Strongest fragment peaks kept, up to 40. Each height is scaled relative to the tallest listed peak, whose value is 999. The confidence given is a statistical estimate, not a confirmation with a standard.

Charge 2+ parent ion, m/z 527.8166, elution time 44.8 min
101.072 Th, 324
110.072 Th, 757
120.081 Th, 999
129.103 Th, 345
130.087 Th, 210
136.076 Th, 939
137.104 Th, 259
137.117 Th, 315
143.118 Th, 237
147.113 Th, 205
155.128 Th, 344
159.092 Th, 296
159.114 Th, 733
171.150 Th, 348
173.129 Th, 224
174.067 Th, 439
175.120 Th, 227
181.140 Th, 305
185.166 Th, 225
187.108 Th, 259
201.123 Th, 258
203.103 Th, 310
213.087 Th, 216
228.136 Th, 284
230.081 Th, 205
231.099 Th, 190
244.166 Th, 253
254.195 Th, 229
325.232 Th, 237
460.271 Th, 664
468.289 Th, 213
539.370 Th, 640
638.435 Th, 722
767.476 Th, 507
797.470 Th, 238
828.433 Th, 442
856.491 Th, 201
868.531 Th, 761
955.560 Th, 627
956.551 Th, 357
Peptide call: VSTEVTLAVK[+8.0142]
Probability correct: 0.99
PTMs: a heavy SILAC label on K10
Mass error: +2.4 ppm
Bond coverage: 8 of 9
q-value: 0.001
Taxon: Homo sapiens
Residues the ladder does not order: T6-L7
Peak annotations: 155.128 (y1), 254.195 (y2), 325.232 (y3), 539.370 (y5), 638.435 (y6), 767.476 (y7), 868.531 (y8), 955.560 (y9), 187.108 (b2), 137.117 (y1-H2O), 159.114 (a2)

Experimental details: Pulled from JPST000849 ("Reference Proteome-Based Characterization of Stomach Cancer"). Organism(s): Homo sapiens. The sample: strain: SNU-16; material: cells; health: stomach cancer; fraction: fraction 6. Protein digestion was performed with trypsin. Fragmentation was carried out by HCD, with Q Exactive as the instrument.